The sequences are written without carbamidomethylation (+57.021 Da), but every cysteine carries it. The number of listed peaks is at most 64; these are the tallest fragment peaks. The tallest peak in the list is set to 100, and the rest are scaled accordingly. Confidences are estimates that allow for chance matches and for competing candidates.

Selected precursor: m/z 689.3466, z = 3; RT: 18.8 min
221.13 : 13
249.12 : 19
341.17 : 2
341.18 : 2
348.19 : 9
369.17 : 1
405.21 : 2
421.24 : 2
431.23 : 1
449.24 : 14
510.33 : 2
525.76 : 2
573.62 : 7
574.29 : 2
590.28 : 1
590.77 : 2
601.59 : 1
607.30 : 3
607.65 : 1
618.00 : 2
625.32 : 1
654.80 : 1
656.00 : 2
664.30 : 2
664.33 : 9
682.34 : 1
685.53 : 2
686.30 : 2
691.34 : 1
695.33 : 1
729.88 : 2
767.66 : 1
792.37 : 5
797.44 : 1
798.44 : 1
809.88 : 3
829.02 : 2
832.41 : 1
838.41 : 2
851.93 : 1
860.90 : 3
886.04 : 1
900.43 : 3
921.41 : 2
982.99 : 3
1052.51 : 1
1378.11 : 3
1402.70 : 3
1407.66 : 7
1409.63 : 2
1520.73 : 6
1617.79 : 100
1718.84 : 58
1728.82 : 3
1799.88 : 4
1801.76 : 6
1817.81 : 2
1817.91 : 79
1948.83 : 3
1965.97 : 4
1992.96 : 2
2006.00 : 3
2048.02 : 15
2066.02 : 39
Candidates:
#1 TFVTPLVEEKEEGMAMVR | 0.99
Chemical formula: C90H148N22O29S2
Calculated monoisotopic mass: 2065.0224 Da
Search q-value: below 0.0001
From protein: Phage holin family protein (Amuc_0163, B2ULW3)
Residues: 10-27
Fragment assignments: 1617.79 (y14); 1817.91 (y16); 1718.84 (y15); 2066.02 (p); 249.12 (b2); 449.24 (b4); 221.13 (a2); 348.19 (b3); 664.33 (y6); 573.62 (y15 3+); 1407.66 (y12); 1520.73 (y13); 1799.88 (y16-H2O); 1402.70 (b12); 982.99 (y17 2+); 607.30 (y5); 421.24 (a4); 525.76 (y9 2+); 590.28 (y10 2+); 695.33 (y12-H2O 2+); 654.80 (y11 2+); 431.23 (b4-H2O)

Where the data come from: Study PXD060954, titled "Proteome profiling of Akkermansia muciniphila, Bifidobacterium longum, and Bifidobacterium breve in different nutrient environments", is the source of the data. The sample comes from Akkermansia muciniphila ATCC BAA-835. Experimental condition: strain: ATCC BAA-835; treatment: monoculture; medium: BHI base medium; material: cell pellet; time: 24 h. Peptides were generated by digestion with trypsin. The measurements were made on timsTOF Pro.